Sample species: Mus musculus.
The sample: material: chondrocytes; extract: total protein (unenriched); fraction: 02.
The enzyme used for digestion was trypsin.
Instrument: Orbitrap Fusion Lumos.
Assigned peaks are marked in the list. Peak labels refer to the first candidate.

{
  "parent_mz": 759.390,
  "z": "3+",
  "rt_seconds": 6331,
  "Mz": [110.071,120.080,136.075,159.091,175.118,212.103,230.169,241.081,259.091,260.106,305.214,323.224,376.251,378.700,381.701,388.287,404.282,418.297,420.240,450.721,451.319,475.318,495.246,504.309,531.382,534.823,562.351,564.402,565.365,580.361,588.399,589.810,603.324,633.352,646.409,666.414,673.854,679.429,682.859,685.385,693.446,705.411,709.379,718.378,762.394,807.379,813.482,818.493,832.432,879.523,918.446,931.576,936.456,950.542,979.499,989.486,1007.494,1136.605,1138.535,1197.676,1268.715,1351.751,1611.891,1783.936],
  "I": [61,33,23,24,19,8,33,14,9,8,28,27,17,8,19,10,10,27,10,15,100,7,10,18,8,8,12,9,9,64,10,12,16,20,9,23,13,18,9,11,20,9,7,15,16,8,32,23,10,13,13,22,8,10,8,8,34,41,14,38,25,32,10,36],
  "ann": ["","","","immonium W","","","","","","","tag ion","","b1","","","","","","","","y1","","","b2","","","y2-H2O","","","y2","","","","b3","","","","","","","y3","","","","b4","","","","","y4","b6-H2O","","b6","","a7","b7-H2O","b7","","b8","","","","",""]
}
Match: (tmtpro)-AQEESSAMMQWLEK(tmtpro) - 99%
Molecular formula: C86[13C]14H160N20[15N]4O31S2
Calculated mass: 2275.1474 Da
Likely interfering peptide: (tmtpro)-DATLLIHEATLEDGLEEEAVEK(tmtpro), 4+, precursor 759.16. Ions: y3 (679.429), b4 (705.411), b5 (818.493), b6 (931.576), b8 (1197.676), b9 (1268.715), b12 (1611.891), b14 (1783.936)